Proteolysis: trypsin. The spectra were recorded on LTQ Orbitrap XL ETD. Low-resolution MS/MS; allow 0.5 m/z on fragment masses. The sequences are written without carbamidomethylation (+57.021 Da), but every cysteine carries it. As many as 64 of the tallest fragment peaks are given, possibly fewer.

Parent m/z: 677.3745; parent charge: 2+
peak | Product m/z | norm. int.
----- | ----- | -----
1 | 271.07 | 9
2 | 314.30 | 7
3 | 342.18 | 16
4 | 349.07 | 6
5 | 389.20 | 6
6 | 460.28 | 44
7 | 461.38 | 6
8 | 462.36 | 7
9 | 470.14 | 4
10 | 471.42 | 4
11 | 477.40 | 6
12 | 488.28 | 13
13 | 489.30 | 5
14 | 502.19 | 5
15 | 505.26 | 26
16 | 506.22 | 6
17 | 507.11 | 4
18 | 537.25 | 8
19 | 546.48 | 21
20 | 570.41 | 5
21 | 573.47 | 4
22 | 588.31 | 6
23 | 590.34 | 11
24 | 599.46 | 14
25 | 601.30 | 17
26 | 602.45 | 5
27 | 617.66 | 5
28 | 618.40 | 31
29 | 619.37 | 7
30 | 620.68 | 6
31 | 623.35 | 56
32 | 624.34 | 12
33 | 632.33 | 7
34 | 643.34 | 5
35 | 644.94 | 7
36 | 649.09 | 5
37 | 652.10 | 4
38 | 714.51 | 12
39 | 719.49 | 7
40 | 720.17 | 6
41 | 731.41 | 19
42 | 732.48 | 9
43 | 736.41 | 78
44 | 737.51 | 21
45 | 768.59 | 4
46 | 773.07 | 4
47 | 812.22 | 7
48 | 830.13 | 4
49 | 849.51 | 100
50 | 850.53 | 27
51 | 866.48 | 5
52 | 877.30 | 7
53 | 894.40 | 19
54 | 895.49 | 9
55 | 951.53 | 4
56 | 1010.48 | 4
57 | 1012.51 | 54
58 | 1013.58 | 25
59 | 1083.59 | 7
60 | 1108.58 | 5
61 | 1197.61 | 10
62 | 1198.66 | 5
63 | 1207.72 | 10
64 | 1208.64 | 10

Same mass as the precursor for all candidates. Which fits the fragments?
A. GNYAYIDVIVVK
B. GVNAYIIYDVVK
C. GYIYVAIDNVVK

B = GVNAYIIYDVVK.

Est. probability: 0.99
Annotated peaks: y(4) 460.28 | y(5) 623.35 | y(6) 736.41 | y(7) 849.51 | y(8) 1012.51 | y(9) 1083.59 | y(10) 1197.61 | y(10)²⁺ 599.46 | b(3) 271.07 | b(4) 342.18 | b(5) 505.26 | b(6) 618.40 | b(7) 731.41 | b(8) 894.40 | b(10) 1108.58 | b(11) 1207.72 | y(6)-NH3 719.49 | b(5)-NH3 488.28 | b(6)-NH3 601.30 | a(4) 314.30 | a(8) 866.48 | a(6) or y(10)-H2O²⁺ 590.34 | y(4) isotope 461.38 | b(5)-NH3 isotope 489.30 | b(5) isotope 506.22 | b(6)-NH3 isotope 602.45 | b(6) isotope 619.37 | y(5) isotope 624.34 | b(7) isotope 732.48 | y(6) isotope 737.51 | y(7) isotope 850.53 | b(8) isotope 895.49 | y(8) isotope 1013.58 | y(10) isotope 1198.66